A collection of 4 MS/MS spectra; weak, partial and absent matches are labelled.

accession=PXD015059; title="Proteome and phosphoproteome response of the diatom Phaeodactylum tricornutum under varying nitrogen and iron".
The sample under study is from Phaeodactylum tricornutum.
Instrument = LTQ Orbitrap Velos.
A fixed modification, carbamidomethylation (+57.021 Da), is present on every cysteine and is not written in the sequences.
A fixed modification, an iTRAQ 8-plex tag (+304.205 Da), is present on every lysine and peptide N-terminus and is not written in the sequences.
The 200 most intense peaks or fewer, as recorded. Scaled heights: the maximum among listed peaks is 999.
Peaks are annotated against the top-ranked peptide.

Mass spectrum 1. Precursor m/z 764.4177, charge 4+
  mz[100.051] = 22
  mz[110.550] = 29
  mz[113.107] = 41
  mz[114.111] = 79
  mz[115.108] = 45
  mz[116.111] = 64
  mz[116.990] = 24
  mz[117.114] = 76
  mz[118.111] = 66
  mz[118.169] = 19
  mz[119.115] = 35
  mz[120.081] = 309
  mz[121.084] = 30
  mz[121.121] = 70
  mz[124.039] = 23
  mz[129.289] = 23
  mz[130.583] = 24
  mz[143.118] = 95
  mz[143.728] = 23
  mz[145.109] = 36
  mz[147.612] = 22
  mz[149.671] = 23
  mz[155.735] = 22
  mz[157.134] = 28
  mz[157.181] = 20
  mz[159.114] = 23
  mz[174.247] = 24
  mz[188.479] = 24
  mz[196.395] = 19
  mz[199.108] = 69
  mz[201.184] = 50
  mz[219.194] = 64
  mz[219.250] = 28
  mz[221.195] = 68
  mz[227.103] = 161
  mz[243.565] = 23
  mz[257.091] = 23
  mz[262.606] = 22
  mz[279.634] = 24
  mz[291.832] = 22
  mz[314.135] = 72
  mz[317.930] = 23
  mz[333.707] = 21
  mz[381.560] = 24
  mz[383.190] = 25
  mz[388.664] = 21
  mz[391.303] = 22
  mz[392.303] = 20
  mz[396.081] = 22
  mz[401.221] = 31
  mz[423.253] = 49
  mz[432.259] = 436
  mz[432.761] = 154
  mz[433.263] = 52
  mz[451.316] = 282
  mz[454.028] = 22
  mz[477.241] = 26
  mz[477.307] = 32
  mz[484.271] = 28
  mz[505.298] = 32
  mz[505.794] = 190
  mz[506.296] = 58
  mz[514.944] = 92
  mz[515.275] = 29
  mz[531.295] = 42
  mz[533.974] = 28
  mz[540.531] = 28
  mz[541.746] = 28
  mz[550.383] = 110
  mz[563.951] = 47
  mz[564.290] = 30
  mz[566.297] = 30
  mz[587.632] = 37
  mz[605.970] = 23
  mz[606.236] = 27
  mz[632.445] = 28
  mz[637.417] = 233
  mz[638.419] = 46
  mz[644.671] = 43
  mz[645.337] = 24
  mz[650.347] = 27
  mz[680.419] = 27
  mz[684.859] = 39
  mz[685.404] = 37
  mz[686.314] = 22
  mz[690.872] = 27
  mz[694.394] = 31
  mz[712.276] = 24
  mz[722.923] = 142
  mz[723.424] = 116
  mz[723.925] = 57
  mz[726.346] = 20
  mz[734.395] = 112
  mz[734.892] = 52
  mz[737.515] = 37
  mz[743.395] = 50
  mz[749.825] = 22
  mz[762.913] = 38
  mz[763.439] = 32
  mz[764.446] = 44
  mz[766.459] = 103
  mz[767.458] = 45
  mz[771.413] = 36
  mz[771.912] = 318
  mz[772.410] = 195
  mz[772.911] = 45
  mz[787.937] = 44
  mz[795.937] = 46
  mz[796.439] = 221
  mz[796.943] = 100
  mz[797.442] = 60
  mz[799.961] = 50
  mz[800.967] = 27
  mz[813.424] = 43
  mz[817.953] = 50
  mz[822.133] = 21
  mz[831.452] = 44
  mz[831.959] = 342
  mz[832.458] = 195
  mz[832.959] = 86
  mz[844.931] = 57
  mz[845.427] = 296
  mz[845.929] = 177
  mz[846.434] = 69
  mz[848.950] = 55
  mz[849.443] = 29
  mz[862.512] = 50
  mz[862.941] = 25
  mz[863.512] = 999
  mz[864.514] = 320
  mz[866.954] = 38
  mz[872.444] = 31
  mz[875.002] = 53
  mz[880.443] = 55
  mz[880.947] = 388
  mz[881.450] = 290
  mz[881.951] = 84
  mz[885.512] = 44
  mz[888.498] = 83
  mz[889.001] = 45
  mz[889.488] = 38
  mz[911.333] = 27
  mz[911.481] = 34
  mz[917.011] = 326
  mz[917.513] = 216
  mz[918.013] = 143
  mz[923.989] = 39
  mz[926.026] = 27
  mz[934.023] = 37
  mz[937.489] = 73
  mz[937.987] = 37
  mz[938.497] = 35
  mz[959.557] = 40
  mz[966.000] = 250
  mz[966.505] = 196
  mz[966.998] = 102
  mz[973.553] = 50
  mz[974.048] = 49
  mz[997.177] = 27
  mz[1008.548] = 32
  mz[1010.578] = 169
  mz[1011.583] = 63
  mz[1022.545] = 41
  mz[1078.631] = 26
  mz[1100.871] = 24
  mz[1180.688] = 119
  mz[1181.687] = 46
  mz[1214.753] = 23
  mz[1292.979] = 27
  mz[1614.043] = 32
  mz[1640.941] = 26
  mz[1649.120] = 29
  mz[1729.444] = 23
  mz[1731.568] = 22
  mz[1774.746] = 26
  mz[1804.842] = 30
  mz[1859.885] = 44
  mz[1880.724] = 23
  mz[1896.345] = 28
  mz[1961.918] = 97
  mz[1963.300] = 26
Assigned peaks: none made
First choice: not identified

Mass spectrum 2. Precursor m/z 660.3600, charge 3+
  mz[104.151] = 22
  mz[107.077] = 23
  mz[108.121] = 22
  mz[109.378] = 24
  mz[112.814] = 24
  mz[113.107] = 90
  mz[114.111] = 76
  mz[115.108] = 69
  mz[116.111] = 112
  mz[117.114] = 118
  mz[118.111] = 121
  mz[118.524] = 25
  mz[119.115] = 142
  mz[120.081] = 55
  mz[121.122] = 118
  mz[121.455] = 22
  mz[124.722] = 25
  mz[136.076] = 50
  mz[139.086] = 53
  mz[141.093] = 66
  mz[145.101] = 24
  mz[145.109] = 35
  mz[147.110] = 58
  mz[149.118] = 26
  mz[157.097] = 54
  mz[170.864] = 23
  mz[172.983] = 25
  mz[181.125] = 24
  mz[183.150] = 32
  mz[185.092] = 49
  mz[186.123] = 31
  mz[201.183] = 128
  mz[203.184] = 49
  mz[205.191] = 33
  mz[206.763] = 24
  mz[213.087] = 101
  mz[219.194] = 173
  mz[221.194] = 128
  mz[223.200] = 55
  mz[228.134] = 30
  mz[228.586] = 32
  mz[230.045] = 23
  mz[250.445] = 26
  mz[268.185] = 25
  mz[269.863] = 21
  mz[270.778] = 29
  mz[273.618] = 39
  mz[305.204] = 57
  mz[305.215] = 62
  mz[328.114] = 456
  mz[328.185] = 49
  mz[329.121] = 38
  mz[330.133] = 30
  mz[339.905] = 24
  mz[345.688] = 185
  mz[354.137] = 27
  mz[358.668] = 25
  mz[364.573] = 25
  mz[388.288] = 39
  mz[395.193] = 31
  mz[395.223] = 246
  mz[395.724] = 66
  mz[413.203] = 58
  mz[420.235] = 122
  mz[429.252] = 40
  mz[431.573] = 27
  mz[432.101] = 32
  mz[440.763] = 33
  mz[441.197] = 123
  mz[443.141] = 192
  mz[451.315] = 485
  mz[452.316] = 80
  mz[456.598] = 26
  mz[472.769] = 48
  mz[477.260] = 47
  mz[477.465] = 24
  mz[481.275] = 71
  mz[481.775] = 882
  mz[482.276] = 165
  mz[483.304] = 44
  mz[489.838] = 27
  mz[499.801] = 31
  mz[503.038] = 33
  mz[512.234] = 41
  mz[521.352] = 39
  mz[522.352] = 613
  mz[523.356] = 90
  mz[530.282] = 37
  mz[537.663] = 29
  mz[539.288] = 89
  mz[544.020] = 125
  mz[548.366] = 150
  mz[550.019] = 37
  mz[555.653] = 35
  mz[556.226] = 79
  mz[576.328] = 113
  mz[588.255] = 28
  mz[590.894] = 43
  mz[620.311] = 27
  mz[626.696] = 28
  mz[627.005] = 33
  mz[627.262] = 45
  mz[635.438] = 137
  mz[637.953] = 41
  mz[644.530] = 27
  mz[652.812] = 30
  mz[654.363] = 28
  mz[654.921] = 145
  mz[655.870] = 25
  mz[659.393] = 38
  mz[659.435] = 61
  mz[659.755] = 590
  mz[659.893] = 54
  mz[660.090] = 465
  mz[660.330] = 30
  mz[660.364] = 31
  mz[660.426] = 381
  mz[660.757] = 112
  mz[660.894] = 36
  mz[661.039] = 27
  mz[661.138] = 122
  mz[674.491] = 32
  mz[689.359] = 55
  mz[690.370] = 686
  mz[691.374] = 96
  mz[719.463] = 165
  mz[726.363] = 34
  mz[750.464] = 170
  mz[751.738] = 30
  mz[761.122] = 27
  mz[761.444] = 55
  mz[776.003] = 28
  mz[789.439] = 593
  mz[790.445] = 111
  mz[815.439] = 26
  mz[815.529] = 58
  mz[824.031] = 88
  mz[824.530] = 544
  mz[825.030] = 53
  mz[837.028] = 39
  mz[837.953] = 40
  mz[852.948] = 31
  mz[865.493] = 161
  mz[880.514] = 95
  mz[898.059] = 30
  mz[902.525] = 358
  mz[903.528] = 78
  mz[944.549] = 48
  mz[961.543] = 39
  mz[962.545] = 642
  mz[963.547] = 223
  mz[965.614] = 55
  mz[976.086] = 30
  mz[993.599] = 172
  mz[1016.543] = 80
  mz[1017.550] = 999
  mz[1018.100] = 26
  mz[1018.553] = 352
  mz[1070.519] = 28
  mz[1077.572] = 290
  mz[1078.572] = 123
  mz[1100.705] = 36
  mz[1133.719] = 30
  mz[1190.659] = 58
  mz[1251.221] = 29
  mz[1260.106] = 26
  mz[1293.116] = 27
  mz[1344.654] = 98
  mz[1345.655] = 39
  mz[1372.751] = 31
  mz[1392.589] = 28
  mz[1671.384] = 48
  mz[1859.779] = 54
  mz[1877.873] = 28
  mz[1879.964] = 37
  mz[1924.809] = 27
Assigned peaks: y1 +K (451.315), y2 +A (522.352), y3 +L (635.438), y4 +D (750.464), y5 +D (865.493), y6 +P (962.545), y6++ (481.775), y7 +D (1077.572), y7++ (539.288), y8 +L (1190.659), b1 +D (420.235), b2 +G (477.260), b3 +V (576.328), b4 +N (690.370), b5 +V (789.439), b6 +L (902.525), b7 +D (1017.550), b10 +PDD (1344.654), y6-H2O++ (472.769), y7-H2O++ (530.282), a5 (761.444), p-H2O+++ (654.363), p+++ (660.364), int GV (157.097), int DP-CO (185.092), int DP (213.087), int DPD (328.114), int VLD (328.185), int LDPD (441.197), int DPDD (443.141), int PDDLA (512.234), cleaved tag (305.215), reporter (113.107), reporter (114.111), reporter (115.108), reporter (116.111), reporter (117.114), reporter (118.111), reporter (119.115), reporter (121.122), int DPD M+1 (329.121), y1 M+1 (452.316), y6++ M+1 (482.276), y2 M+1 (523.356), b4 M+1 (691.374), b5 M+1 (790.445), b6 M+1 (903.528), y6 M+1 (963.547), b7 M+1 (1018.553), y7 M+1 (1078.572), b10 M+1 (1345.655)
First choice: DGVNVLDPDDLAK
ID confidence: confident

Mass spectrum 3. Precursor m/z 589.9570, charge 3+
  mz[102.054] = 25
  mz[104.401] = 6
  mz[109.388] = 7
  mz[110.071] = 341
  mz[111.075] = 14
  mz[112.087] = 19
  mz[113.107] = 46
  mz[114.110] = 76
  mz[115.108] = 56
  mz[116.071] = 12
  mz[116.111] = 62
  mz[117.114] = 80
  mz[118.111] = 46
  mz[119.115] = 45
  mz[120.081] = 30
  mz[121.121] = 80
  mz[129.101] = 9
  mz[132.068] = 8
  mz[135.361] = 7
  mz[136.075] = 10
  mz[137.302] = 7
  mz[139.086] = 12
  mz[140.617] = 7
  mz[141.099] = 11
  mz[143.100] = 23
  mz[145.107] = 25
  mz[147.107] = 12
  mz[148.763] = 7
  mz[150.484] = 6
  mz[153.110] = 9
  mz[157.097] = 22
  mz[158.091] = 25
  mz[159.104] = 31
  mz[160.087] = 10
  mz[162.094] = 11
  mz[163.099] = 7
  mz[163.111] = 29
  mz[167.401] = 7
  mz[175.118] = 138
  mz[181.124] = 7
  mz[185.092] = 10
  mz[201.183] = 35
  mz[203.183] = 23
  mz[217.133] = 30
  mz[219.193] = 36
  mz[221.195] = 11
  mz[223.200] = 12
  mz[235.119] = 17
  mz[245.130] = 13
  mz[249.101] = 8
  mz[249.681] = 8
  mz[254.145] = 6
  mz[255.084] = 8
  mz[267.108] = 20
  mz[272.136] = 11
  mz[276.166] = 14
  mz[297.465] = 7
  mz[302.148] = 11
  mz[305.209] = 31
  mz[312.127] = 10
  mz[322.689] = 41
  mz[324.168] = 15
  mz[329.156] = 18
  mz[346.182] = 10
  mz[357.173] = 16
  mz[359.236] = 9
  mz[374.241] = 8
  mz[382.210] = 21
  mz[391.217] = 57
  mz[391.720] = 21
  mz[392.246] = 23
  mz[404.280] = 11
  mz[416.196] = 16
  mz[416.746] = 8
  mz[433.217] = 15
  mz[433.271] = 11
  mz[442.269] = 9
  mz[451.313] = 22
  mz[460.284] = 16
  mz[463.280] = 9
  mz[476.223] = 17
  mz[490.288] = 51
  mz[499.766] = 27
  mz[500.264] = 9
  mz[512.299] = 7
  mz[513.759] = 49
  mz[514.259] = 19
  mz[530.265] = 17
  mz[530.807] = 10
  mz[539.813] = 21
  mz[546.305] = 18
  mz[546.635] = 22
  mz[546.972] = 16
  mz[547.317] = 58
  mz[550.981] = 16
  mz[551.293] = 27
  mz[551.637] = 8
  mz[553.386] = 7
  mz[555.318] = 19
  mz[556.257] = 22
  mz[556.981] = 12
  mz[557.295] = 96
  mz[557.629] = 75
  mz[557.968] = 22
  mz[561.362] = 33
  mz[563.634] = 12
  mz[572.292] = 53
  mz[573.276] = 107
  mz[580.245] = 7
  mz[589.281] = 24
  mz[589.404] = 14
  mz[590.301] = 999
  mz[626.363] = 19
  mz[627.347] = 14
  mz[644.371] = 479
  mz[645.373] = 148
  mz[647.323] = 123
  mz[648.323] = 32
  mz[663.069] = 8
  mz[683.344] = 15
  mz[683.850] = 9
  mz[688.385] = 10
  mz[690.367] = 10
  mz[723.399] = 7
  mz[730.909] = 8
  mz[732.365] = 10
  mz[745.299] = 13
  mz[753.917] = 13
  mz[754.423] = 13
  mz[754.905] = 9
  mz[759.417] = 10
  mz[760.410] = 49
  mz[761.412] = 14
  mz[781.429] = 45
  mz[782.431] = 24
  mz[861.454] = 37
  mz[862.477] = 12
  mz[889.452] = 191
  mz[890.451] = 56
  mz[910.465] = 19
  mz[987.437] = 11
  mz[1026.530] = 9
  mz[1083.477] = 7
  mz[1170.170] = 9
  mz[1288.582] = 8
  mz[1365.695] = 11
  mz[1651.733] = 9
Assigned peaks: y1 +R (175.118), y3 +AL (359.236), y4 +T (460.284), y5 +S (547.317), y6 +P (644.371), y6++ (322.689), y7 +H (781.429), y7++ (391.217), y8 +E (910.465), b1 +S (392.246), b2 +A (463.280), b4 +S[Phospho]D (745.299), b6 +LE (987.437), y1-NH3 (158.091), y4-H2O (442.269), y6-H2O (626.363), y6-NH3 (627.347), y7-H2O++ (382.210), b4-H3PO4 (647.323), b5-H3PO4 (760.410), b6-H3PO4 (889.452), b7-H3PO4++ (513.759), p-H3PO4+++ (557.295), int PS-CO (157.097), int PS (185.092), int HP (235.119), int EH-H2O (249.101), int EH (267.108), int PSTA (357.173), immonium E (102.054), immonium H (110.071), immonium R-NH3 (112.087), cleaved tag (305.209), reporter (113.107), reporter (114.110), reporter (115.108), reporter (116.111), reporter (117.114), reporter (118.111), reporter (119.115), reporter (121.121), immonium H M+1 (111.075), y7++ M+1 (391.720), b7-H3PO4++ M+1 (514.259), p-H3PO4+++ M+1 (557.629), p-H3PO4+++ M+2 (557.968), y6 M+1 (645.373), b4-H3PO4 M+1 (648.323), b5-H3PO4 M+1 (761.412), y7 M+1 (782.431), b6-H3PO4 M+1 (890.451)
First choice: SAS[Phospho]DLEHPSTALR
ID confidence: confident

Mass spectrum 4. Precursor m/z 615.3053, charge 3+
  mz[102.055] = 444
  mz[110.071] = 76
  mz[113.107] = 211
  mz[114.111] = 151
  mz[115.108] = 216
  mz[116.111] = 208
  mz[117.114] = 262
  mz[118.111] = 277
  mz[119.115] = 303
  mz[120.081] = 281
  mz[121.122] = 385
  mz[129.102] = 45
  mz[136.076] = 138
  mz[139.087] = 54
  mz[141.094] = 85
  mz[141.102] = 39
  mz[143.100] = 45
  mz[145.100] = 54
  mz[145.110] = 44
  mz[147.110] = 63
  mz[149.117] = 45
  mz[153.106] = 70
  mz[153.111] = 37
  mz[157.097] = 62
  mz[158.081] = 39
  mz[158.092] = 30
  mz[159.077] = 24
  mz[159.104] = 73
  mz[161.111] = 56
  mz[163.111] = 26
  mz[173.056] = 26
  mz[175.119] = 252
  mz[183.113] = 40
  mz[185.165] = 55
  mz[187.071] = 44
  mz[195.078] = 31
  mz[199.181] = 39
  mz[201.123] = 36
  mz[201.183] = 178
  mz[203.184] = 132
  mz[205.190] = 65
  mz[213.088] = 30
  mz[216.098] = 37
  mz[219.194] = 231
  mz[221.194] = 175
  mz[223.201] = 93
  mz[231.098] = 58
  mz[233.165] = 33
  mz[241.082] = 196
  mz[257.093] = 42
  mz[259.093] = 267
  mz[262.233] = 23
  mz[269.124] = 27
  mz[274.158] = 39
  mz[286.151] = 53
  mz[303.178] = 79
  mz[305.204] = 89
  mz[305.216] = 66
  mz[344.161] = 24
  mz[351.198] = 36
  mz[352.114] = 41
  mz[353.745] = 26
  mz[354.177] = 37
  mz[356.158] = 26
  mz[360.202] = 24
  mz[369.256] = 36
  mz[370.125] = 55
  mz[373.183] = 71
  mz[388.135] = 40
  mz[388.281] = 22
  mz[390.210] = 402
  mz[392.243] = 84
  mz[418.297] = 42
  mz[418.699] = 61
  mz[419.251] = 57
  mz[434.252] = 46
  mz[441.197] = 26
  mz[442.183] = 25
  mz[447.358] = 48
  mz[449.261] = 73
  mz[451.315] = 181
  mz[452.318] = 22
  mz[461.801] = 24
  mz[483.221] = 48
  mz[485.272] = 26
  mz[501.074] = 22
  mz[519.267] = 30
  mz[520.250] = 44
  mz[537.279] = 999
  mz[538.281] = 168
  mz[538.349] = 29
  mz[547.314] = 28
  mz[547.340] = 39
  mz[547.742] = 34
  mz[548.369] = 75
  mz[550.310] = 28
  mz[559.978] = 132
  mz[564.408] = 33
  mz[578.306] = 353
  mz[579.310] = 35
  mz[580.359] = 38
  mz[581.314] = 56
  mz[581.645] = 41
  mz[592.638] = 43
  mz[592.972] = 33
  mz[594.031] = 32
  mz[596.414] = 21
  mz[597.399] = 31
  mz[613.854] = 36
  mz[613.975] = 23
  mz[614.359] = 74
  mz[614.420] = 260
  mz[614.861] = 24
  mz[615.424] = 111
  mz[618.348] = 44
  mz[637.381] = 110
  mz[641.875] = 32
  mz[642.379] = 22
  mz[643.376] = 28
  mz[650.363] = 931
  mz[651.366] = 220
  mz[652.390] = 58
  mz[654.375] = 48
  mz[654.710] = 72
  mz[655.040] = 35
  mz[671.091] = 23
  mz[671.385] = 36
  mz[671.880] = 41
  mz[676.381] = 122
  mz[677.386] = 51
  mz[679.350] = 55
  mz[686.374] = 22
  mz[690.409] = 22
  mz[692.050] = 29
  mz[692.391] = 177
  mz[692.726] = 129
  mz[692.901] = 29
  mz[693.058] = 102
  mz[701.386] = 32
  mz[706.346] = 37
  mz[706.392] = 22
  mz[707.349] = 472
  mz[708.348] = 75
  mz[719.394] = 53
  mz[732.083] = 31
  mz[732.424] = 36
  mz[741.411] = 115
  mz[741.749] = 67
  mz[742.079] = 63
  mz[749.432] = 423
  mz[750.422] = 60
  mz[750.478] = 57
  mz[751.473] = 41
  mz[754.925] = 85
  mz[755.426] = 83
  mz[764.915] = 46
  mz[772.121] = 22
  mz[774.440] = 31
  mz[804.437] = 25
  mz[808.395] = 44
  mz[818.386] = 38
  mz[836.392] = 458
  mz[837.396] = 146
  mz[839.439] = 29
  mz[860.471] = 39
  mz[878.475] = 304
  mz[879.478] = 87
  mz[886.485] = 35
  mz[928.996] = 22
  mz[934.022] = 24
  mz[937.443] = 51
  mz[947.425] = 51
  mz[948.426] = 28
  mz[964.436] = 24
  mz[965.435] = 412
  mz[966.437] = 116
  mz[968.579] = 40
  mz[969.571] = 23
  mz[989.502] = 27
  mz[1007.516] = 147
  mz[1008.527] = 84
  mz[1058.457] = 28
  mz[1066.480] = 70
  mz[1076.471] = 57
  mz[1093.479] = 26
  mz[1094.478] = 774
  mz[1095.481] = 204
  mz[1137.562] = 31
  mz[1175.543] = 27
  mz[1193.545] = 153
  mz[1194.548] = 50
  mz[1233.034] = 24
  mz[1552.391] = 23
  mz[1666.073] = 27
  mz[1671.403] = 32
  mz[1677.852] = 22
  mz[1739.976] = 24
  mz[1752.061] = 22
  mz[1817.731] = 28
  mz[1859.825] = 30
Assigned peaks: y1 +R (175.119), y2 +Q (303.178), y3 +S (390.210), y4 +F (537.279), y5 +L (650.363), y6 +V (749.432), y7 +E (878.475), y8 +E (1007.516), b1 +S (392.243), b2 +G (449.261), b3 +E (578.306), b4 +E (707.349), b5 +E (836.392), b6 +E (965.435), b7 +E (1094.478), b8 +V (1193.545), y1-NH3 (158.092), y2-NH3 (286.151), y3-NH3 (373.183), y4-H2O (519.267), y4-NH3 (520.250), y7-H2O (860.471), y8-H2O (989.502), b5-H2O (818.386), b6-H2O (947.425), b7-H2O (1076.471), b8-H2O (1175.543), a3 (550.310), a4 (679.350), a5 (808.395), a6 (937.443), a7 (1066.480), int GE-CO (159.077), int GE (187.071), int SQ (216.098), int EE-CO (231.098), int EE-H2O (241.082), int EE (259.093), int EEE-H2O (370.125), int EEE (388.135), immonium E (102.055), cleaved tag (305.216), reporter (113.107), reporter (114.111), reporter (115.108), reporter (116.111), reporter (117.114), reporter (118.111), reporter (119.115), reporter (121.122), y4 M+1 (538.281), b3 M+1 (579.310), y5 M+1 (651.366), b4 M+1 (708.348), b5 M+1 (837.396), y7 M+1 (879.478), b6-H2O M+1 (948.426), b6 M+1 (966.437), y8 M+1 (1008.527), b7 M+1 (1095.481), b8 M+1 (1194.548)
First choice: SGEEEEEVLFSQR as its M+1 isotope
ID confidence: confident